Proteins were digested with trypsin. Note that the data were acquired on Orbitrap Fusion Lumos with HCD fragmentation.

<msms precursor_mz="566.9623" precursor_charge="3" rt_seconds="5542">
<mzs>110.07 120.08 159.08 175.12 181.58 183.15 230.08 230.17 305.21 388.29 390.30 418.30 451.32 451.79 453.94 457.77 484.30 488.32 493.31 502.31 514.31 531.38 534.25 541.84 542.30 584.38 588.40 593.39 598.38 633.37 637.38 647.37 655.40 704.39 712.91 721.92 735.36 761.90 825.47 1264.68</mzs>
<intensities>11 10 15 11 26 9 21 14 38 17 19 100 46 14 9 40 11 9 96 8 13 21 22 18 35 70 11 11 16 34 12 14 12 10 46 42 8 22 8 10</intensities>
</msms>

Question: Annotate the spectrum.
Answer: 159.08 -> y2-H2O; 230.08 -> int(ND); 305.21 -> cleaved tag; 390.30 -> a1; 418.30 -> b1; 451.79 -> b6++; 493.31 -> b7-H3PO4++; 531.38 -> b2; 541.84 -> b8-H3PO4++; 542.30 -> b7++; 588.40 -> b3; 598.38 -> b9-H3PO4++; 647.37 -> b9++; 655.40 -> b10-H3PO4++; 704.39 -> b10++; 712.91 -> b11-H3PO4++; 761.90 -> b11++

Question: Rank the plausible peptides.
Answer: (+304.21)-LLGGTRT(+79.97)PINDAS (prob. 95%)

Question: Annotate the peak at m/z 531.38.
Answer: The peak at m/z 531.38 belongs to b2, i.e. the first 2 residues (LL), charge 1+.